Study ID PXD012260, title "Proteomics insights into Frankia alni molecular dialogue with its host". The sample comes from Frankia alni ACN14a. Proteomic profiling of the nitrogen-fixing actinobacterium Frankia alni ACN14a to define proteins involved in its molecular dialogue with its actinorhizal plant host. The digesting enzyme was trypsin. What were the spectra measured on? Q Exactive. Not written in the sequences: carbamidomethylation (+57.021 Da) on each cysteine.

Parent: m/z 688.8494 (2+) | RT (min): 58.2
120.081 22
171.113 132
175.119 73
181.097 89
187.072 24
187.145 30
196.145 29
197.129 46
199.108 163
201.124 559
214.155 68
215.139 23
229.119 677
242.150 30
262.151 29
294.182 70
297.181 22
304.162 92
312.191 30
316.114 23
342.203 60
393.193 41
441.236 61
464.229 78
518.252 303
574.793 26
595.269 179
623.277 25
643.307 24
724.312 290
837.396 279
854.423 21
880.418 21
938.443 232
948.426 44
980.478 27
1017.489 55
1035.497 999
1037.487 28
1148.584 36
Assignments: 1035.50 (y_9), 229.12 (b_2), 201.12 (a_2), 518.25 (y_9++), 724.31 (y_6), 837.40 (y_7), 938.44 (y_8), 595.27 (y_5), 199.11 (internal-PT), 171.11 (internal-PT-CO), 181.10 (internal-PT-H2O), 464.23 (y_4), 175.12 (y_1), 294.18 (internal-LPT-H2O), 441.24 (internal-PTIE), 342.20 (b_3), 1017.49 (y_9-H2O), 197.13 (internal-TI-H2O), 393.19 (y_3), 1148.58 (y_10), 187.15 (internal-TI-CO), 312.19 (internal-LPT), 262.15 (y_2), 574.79 (y_10++), 215.14 (internal-TI)
Putative IDs:
1. DLLPTIEMAMSR: 0.99
Calculated mass: 1375.6840 Da | Intensity explained: 90% | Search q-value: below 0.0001 | Source protein: Transcriptional regulatory protein PdtaR (FRAAL4619, Q0RGX5) | Observed mass: 1375.684 Da | Order not shown by the fragments: D1-L2